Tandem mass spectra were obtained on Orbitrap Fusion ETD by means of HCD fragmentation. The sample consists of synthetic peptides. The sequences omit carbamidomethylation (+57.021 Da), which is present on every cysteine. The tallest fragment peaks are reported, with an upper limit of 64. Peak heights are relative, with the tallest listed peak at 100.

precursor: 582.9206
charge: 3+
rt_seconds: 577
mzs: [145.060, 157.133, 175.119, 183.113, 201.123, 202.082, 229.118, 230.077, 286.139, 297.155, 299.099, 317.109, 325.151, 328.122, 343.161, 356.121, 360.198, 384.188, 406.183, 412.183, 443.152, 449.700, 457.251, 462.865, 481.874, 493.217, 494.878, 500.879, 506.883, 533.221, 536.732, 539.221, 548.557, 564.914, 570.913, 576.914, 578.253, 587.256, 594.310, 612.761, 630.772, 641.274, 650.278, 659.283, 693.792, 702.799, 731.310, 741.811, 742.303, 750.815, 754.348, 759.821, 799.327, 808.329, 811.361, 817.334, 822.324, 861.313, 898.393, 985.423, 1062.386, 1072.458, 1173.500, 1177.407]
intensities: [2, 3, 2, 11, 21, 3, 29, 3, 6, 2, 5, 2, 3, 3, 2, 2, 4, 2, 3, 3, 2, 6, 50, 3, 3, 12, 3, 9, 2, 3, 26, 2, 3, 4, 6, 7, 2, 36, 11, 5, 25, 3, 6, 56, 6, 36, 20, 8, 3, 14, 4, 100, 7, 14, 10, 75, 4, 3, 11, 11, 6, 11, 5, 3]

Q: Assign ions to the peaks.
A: 175.119 y1 +R, 360.198 y4 +GGA, 457.251 y5 +P, 594.310 y6 +H, 811.361 y8 +GC, 406.183 y8^2+, 898.393 y9 +S, 449.700 y9^2+, 985.423 y10 +S, 493.217 y10^2+, 1072.458 y11 +S, 536.732 y11^2+, 1173.500 y12 +T, 587.256 y12^2+, 630.772 y13^2+ +S, 659.283 y14^2+ +G, 702.799 y15^2+ +S, 731.310 y16^2+ +G, 759.821 y17^2+ +G, 506.883 y17^3+, 817.334 y18^2+ +D, 229.118 b2 +LD, 286.139 b3 +G, 343.161 b4 +G, 578.253 y12-18^2+, 650.278 y14-18^2+, 693.792 y15-18^2+, 750.815 y17-18^2+, 808.329 y18-18^2+, 325.151 b4-18, 412.183 b5-18, 742.303 b17-18^2+, 201.123 a2, 576.914 precursor-18^3+, 145.060 int GS, 202.082 int GGS, 230.077 int DGG, 317.109 int DGGS

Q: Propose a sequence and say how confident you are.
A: LDGGSGSTSSSGCHPGGAR [high, 99%]